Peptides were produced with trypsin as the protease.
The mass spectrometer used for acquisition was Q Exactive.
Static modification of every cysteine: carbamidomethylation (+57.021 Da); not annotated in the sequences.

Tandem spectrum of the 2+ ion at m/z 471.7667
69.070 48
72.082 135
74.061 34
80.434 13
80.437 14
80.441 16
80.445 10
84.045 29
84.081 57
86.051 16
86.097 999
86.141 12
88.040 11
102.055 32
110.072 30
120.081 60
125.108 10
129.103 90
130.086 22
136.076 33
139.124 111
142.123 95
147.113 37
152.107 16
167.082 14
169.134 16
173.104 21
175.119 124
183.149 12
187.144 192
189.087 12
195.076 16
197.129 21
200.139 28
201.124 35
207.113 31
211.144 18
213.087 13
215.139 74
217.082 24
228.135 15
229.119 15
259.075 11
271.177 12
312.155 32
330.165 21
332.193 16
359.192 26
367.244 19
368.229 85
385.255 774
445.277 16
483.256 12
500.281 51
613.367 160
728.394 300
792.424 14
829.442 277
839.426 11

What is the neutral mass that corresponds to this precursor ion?
The expression (m/z − 1.00728) × 2 evaluates to 941.519 Da.

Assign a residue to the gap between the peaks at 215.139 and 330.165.
The step is 115.026; aspartate (D) has residue mass 115.027 and matches it.

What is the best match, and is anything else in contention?
ITDIDPLR
Confidence: very strong

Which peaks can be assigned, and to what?
74.061 = imm(T) | 86.097 = imm(L/I) | 88.040 = imm(D) | 175.119 = y1 | 183.149 = internal PL-CO | 187.144 = a2 | 189.087 = internal TD-CO | 197.129 = b2-H2O | 201.124 = internal DI-CO | 211.144 = internal PL | 213.087 = internal DP | 215.139 = b2 | 217.082 = internal TD | 229.119 = internal DI | 271.177 = y2-NH3 | 312.155 = b3-H2O | 330.165 = b3 | 367.244 = y3-H2O | 368.229 = y3-NH3 | 385.255 = y3 | 483.256 = y4-NH3 | 500.281 = y4 | 613.367 = y5 | 728.394 = y6 | 829.442 = y7

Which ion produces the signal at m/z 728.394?
The peak at m/z 728.394 belongs to y6, i.e. the last 6 residues (DIDPLR), charge 1+.